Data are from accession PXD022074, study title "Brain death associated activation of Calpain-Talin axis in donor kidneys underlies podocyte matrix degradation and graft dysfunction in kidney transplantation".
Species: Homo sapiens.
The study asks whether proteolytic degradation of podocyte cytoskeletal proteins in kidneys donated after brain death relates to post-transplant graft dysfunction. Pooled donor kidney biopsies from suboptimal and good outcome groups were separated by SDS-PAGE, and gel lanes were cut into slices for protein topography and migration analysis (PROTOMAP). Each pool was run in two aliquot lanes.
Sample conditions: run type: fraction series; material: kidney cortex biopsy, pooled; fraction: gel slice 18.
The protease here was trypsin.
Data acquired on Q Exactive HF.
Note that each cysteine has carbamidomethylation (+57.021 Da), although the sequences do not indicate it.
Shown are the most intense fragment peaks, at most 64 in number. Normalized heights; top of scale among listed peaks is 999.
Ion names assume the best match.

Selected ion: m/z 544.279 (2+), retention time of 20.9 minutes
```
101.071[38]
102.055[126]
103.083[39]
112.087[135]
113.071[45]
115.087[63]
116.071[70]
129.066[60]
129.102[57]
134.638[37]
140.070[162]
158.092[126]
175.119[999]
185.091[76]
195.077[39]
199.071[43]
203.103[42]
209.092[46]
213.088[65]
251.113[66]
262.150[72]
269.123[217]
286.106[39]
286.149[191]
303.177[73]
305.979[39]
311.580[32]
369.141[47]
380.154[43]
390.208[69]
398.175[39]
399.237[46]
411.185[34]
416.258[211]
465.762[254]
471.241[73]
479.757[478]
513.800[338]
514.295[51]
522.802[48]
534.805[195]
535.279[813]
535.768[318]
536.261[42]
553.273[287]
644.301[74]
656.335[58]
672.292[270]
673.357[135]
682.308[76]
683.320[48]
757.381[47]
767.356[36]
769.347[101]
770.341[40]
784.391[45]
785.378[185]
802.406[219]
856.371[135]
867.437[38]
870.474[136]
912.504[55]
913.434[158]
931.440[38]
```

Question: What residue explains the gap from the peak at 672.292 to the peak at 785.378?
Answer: The interval measures 113.086 and matches leucine or isoleucine (L/I), residue mass 113.084.

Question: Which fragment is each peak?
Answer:
  101.071 Imm-Q
  102.055 a1
  112.087 Imm-R-17
  158.092 y1-17
  175.119 y1
  269.123 b2-17
  286.149 b2
  303.177 y2
  398.175 b3-17
  399.237 y3-17
  416.258 y3
  471.241 y7-17^2+
  479.757 y7^2+
  535.279 precursor-18^2+
  535.768 precursor-17^2+
  644.301 a5
  656.335 y5-17
  672.292 b5
  673.357 y5
  757.381 a6
  767.356 b6-18
  784.391 y6-18
  785.378 b6
  802.406 y6
  913.434 b7

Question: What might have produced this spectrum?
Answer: EREQELQR (prob. 99%)